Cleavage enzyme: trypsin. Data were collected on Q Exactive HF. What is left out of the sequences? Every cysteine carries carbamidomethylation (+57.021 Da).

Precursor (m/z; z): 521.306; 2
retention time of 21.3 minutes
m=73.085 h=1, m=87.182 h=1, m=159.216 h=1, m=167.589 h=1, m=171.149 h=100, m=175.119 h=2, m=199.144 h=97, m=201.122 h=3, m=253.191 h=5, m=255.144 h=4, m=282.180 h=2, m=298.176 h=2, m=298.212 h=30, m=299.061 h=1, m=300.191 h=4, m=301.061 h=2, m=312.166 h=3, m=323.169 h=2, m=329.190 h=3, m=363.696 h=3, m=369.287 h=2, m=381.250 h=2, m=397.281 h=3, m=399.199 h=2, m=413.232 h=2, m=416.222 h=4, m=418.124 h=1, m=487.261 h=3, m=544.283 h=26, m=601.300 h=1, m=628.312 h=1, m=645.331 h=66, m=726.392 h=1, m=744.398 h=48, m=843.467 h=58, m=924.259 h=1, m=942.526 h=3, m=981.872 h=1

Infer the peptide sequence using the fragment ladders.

For precursor m/z 521.306 and charge 2+: neutral mass 1040.597 Da.

Start at 19.018 (water plus a proton) and follow the y series from the C-terminus:
y1 175.119: +156.101 = R
y3 329.190: +154.071 = maybe G + P; order not shown
y4 416.222: +87.032 = S
y5 487.261: +71.039 = A
y6 544.283: +57.022 = G
y7 645.331: +101.048 = T
y8 744.398: +99.067 = V
y9 843.467: +99.069 = V
Remainder from the last y ion to MH+: 198.14 = tentatively V + V

The b ions, taken from the N-terminus, build up from a proton (1.007):
b2 199.144: +198.137 = tentatively V + V
b3 298.212: +99.068 = V
b4 397.281: +99.069 = V

Combined: (198.137 Da)VVTGAS(154.071 Da)R. These steps give only the mass of each gap.

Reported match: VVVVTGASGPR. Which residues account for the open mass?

198.137 Da is VV, whose residues add up to 198.137.
154.071 Da is GP, whose residues add up to 154.074.
Calculated mass 1040.598 Da; observed 1040.597 Da.

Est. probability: 0.99
Fragment matches: {"y1": 175.119, "y3": 329.190, "y4": 416.222, "y5": 487.261, "y6": 544.283, "y7": 645.331, "y7(2+)": 323.169, "y8": 744.398, "y9": 843.467, "b2": 199.144, "b3": 298.212, "b4": 397.281, "y2-NH3": 255.144, "y3-NH3": 312.166, "y4-NH3": 399.199, "y8-H2O": 726.392, "y8-H2O(2+)": 363.696, "y9-H2O(2+)": 413.232, "a2": 171.149, "a4": 369.287, "int VT": 201.122, "int VVT-H2O": 282.180, "int VVT": 300.191}